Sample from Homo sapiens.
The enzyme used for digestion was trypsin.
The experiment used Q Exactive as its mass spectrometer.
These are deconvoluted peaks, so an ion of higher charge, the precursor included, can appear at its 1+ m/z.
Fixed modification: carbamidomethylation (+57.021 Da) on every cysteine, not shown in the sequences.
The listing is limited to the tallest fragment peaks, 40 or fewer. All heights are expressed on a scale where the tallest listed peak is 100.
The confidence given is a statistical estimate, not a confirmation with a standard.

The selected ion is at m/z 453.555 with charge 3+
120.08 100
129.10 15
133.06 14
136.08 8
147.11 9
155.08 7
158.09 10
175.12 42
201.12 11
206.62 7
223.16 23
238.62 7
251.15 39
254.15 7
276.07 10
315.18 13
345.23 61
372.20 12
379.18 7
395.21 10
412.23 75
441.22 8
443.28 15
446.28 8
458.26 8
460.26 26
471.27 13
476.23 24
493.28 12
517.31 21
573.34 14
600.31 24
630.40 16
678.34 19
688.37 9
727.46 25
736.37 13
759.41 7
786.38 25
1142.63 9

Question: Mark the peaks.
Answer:
y1	175.12
y3	379.18
y4	476.23
y4++	238.62
b2	251.15
b4	493.28
b6	736.37
y1-NH3	158.09
y3-CH4SO	315.18
y4-CH4SO	412.23
y4-CH4SO++	206.62
a2	223.16
immonium F	120.08

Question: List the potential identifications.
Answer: HLIEQDFPGM[+15.9949]R
Posterior probability: 0.99

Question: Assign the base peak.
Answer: For m/z 120.08, the assignment is immonium F: the immonium ion of phenylalanine.

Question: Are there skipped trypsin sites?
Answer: It has none.

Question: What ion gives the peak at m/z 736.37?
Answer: You are looking at b6 at m/z 736.37, which corresponds to the first 6 residues (HLIEQD), charge 1+.